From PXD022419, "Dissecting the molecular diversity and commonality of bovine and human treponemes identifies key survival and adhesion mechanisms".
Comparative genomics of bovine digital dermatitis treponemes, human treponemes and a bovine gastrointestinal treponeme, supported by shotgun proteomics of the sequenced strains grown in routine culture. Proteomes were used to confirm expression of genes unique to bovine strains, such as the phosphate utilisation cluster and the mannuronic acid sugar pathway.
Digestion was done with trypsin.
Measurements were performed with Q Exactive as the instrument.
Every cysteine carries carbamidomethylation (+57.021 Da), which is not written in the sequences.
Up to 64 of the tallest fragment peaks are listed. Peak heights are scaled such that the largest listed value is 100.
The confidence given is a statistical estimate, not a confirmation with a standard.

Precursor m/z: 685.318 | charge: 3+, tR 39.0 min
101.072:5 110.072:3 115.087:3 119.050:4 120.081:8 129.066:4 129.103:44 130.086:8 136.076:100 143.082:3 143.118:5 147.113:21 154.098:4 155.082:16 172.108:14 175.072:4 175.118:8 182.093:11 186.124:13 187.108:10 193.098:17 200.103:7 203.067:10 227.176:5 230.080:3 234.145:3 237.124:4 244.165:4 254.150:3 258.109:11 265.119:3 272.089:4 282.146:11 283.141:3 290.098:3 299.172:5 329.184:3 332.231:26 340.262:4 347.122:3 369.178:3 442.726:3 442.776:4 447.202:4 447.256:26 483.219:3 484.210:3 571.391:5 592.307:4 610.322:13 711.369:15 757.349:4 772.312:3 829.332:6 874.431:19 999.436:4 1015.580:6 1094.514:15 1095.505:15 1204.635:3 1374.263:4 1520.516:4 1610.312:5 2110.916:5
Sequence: QAVSDSSDGIGYYTYDGKK
Match confidence: secure, 99%
Mods: none
Molecular formula: C89H132N22O34
Theoretical neutral mass: 2052.9276 Da
Backbone bonds with an ion: 9 of 18
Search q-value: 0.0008
Protein match: Methyl-accepting chemotaxis protein (HMPREF9195_00082, A0AA87NUZ2)
Peak annotations: 136.076 [imm. Y], 129.103 [y1-H2O], 447.256 [y4], 332.231 [y3], 147.113 [y1], 874.431 [y7], 711.369 [y6], 1094.514 [y9], 172.108 [a2], 610.322 [y5], 186.124 [internal GK], 282.146 [b3-NH3], 182.093 [b2-H2O], 187.108 [internal VS], 203.067 [internal SD], 130.086 [y1-NH3], 200.103 [b2], 829.332 [b9-H2O], 299.172 [b3], 101.072 [a1], 237.124 [internal YT-CO], 592.307 [y5-H2O], 999.436 [b11-H2O], 272.089 [internal SDS-H2O], 175.072 [internal SS], 347.122 [internal SSDG], 772.312 [b8-H2O], 483.219 [b5-H2O], 265.119 [internal YT], 369.178 [b4-NH3], 290.098 [internal SDS], 484.210 [b5-NH3]